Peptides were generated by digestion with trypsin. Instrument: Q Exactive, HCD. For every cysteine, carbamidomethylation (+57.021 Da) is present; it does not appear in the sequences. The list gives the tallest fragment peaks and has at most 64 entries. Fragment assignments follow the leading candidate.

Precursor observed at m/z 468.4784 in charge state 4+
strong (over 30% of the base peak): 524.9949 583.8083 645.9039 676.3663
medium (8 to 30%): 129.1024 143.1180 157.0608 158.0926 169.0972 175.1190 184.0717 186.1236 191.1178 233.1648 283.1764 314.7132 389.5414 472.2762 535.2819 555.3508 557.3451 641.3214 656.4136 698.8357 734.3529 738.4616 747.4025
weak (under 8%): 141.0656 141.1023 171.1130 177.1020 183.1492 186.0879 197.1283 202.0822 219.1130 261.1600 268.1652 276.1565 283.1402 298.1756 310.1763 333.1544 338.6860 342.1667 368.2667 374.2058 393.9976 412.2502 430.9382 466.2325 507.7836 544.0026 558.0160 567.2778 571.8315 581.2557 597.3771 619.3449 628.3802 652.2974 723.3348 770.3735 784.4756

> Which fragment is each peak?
{"y1-17": 158.09, "y1": 175.12, "a2": 191.12, "b2": 219.11, "b3": 333.15, "y9(3+)": 389.54, "y6(2+)": 412.25, "y8(2+)": 535.28, "y9(2+)": 583.81, "y10(2+)": 641.32, "y11(2+)": 698.84, "y12(2+)": 734.35}

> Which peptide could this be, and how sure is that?
AFNAADDPMDRLEIHR, 99%

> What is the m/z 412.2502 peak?
Ion y6(2+) is the peak at m/z 412.2502: the last 6 residues (RLEIHR), charge 2+.